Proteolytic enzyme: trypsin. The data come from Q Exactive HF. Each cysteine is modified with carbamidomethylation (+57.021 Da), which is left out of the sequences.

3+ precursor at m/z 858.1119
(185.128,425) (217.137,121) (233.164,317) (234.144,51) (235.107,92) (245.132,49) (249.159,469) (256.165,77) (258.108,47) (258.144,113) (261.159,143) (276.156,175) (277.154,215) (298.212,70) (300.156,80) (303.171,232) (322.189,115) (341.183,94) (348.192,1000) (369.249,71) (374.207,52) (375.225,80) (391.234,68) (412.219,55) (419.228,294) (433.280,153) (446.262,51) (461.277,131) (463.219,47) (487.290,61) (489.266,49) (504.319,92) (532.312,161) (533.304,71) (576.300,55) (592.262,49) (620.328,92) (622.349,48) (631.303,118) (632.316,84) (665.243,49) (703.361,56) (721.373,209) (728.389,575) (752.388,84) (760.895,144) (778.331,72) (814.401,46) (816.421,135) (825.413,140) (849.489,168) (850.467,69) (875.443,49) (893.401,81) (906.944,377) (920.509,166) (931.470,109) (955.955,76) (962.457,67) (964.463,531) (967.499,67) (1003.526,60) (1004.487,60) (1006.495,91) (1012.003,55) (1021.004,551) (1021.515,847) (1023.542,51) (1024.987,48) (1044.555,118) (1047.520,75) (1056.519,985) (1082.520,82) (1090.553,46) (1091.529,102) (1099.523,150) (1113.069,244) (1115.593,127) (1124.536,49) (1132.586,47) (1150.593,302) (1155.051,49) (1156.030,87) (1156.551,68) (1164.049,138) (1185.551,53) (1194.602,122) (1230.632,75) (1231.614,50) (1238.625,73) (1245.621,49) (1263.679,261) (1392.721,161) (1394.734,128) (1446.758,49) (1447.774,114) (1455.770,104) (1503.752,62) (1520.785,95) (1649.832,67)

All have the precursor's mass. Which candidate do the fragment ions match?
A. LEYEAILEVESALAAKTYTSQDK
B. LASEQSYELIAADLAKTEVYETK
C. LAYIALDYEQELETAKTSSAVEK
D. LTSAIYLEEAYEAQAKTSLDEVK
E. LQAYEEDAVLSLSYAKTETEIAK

The answer is C. b and y ions matched in the spectrum: 0 for A, 3 for B, 23 for C, 2 for D and 1 for E.

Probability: 0.90
Marked peaks: 348.192 [b3], 1056.519 [y19++], 1021.515 [y18++ 13C], 1021.004 [y18++], 964.463 [y17++], 249.159 [internal-YI-CO], 185.128 [b2], 906.944 [y16++], 1150.593 [y11], 419.228 [internal-AYIA], 1263.679 [y12], 1113.069 [y20++], 277.154 [internal-YI], 721.373 [y7], 276.156 [y2], 920.509 [y9], 532.312 [b5], 1392.721 [y13], 433.280 [a4], 760.895 [y14++], 825.413 [y15++], 816.421 [y15-H2O++], 461.277 [b4], 1194.602 [y21++], 258.144 [y2-H2O], 1520.785 [y14], 504.319 [a5], 620.328 [y6], 235.107 [internal-AY], 752.388 [y14-NH3++], 300.156 [internal-ALD], 375.225 [y3], 955.955 [y17-NH3++], 1047.520 [y19-H2O++], 298.212 [internal-IAL], 1649.832 [y15], 1503.752 [y14-NH3], 703.361 [y7-H2O], 1012.003 [b18-NH3++], 446.262 [y4], 258.108 [internal-EQ], 463.219 [internal-ALDY], 1132.586 [y11-H2O], 1090.553 [b20-H2O++]